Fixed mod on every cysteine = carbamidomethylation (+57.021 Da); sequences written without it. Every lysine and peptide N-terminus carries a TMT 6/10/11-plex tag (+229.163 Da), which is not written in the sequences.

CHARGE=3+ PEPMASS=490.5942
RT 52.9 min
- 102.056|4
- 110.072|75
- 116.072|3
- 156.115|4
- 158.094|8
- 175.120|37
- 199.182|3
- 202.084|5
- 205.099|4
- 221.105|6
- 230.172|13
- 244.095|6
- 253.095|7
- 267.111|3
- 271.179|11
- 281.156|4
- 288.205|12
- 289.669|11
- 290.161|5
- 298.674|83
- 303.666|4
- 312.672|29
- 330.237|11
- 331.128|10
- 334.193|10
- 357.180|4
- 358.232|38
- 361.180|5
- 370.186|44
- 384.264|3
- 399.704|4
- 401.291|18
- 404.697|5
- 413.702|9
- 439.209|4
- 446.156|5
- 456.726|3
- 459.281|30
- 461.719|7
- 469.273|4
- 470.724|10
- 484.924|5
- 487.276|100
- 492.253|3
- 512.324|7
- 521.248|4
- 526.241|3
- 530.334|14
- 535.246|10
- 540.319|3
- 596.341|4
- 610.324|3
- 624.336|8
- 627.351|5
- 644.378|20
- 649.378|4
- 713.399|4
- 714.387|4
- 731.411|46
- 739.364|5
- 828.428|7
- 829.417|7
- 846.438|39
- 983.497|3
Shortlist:
1. QEHDSNELLR (confident, 99%)
PTMs: only the fixed ones
Chemical formula: C58[13C]4H101N18[15N]O22
Monoisotopic mass: 1468.7473 Da
Precursor mass error: +9.1 ppm
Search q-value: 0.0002
Protein: Phosphonate ABC transporter, periplasmic phosphonate-binding protein (Dhaf_1232, B8G174)
Residues: 56-65
Organism: Desulfitobacterium hafniense
Observed mass: 1468.761 Da
Order not fixed by the main ion series: none
Fragment ions:
- immonium E, 102.056
- immonium H, 110.072
- y1-17, 158.094
- y1, 175.120
- internal SN, 202.084
- tag ion, 230.172
- internal NE, 244.095
- internal HD, 253.095
- internal EH, 267.111
- y2-17, 271.179
- y2, 288.205
- b3-18(2+), 303.666
- b3(2+), 312.672
- a1, 330.237
- internal SNE, 331.128
- internal NEL, 357.180
- b1, 358.232
- b4-18(2+), 361.180
- b4(2+), 370.186
- y3-17, 384.264
- y3, 401.291
- b5-18(2+), 404.697
- b5(2+), 413.702
- internal DSNE, 446.156
- a2, 459.281
- b6-18(2+), 461.719
- b6(2+), 470.724
- prec-17(3+), 484.924
- b2, 487.276
- y8(2+), 492.253
- y4-18, 512.324
- b7-18(2+), 526.241
- y4, 530.334
- b7(2+), 535.246
- a3, 596.341
- b3, 624.336
- y5-17, 627.351
- y5, 644.378
- y6-18, 713.399
- y6-17, 714.387
- y6, 731.411
- b4, 739.364
- y7-18, 828.428
- y7-17, 829.417
- y7, 846.438
- y8, 983.497

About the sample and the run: Sample from Desulfitobacterium hafniense DCB-2. The proteins had been digested by trypsin. How were the spectra acquired? On Orbitrap Fusion Lumos, using HCD.